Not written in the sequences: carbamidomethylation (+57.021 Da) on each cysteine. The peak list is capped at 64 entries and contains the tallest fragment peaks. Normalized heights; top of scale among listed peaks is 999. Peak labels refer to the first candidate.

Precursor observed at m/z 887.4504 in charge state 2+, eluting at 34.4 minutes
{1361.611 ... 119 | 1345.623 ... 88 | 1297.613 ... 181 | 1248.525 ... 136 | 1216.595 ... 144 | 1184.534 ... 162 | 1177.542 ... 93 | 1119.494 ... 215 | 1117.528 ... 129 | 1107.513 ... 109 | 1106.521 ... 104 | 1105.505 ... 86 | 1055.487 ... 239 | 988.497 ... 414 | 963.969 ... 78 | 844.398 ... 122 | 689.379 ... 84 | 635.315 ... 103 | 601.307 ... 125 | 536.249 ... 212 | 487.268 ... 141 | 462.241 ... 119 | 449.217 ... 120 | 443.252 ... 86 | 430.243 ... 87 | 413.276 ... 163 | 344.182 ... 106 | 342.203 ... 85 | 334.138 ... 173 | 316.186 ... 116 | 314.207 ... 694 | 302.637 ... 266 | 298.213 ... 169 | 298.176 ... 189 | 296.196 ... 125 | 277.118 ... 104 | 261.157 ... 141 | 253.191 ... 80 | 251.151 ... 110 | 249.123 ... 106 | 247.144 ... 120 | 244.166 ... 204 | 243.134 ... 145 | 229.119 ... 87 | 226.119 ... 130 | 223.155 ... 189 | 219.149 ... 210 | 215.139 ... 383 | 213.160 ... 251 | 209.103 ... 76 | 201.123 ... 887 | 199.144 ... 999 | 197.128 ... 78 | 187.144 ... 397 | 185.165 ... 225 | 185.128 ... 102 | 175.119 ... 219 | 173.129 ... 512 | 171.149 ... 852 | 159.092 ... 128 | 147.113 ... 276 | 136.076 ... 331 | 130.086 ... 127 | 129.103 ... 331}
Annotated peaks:
147.113: y1
430.243: y3
487.268: y4
601.307: y5
844.398: y7
1119.494: y10
1248.525: y11
1361.611: y12
201.123: b2
314.207: b3
413.276: b4
129.103: y1-H2O
130.086: y1-NH3
1055.487: y10-CH4SO
1184.534: y11-CH4SO
1297.613: y12-CH4SO
296.196: b3-H2O
173.129: a2
342.203: internal-VLE
159.092: imm W
Call: TVLVLEGAM[+15.9949]NENGPWK
ID confidence: fairly high, 90%
Elemental formula: C78H124N20O25S; Calculated monoisotopic mass: 1772.8767 Da; Precursor mass error: +5.4 ppm; Protein's organism: Echinococcus multilocularis; Neutral mass: 1772.886 Da; Order not fixed by the main ion series: T1-V2, G7-M9, N10-E11, P14-W15

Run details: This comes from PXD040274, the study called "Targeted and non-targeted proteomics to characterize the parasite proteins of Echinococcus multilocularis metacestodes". Sample from Echinococcus multilocularis. Recorded for this sample: material: metacestode vesicle tissue; method: nanoLC C18, Q Exactive, data-dependent label-free. Cleaved with trypsin. Method used for fragmentation: HCD.